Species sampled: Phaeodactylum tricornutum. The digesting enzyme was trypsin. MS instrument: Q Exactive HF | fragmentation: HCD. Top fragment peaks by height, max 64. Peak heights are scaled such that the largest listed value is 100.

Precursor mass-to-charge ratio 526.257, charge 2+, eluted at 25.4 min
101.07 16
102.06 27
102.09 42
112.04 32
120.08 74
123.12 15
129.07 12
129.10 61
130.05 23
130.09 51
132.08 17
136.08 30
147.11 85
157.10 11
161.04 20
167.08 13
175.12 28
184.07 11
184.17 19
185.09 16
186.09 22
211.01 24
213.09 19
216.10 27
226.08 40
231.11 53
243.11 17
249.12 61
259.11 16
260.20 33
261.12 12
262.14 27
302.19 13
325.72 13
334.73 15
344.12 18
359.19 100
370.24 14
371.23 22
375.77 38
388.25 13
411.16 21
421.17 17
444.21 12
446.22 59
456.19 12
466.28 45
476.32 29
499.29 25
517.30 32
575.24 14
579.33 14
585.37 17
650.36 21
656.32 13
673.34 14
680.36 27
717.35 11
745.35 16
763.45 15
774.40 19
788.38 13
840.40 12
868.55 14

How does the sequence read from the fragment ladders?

A neutral mass of 1050.499 Da follows from the precursor at m/z 526.257 with charge 2+.

y series (read from the C-terminus; start 19.018, water plus a proton):
y1 147.11: +128.09 = K
y2 260.20: +113.09 = L/I
y3 388.25: +128.05 = Q
y4 517.30: +129.05 = E
y5 680.36: +163.06 = Y
Difference between MH+ and the last y ion: 371.15 = a gap, not read here

What the steps support is [gap 371.15]YEQLK; they leave the rest open. L is written for L/I.

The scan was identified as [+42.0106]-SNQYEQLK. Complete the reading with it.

371.15: [+42.0106]-SNQ, 371.144 by calculation
Its calculated mass is 1050.498 Da, and the precursor gives 1050.499.

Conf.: confident
Fragment annotation: 101.07 -> imm(Q); 102.06 -> a1+; 129.10 -> y1-H2O+; 130.05 -> b1+; 130.09 -> y1-NH3+; 136.08 -> imm(Y); 147.11 -> y1+; 216.10 -> a2+; 226.08 -> b2-H2O+; 260.20 -> y2+; 370.24 -> y3-H2O+; 371.23 -> y3-NH3+; 388.25 -> y3+; 421.17 -> internal-QYE; 499.29 -> y4-H2O+; 517.30 -> y4+; 680.36 -> y5+
Probable co-eluting peptide: SRDSEVAAPSLPPPR (3+), giving 175.12 -> y1+; 466.28 -> y4+; 575.24 -> b5+; 745.35 -> b7+; 763.45 -> y7+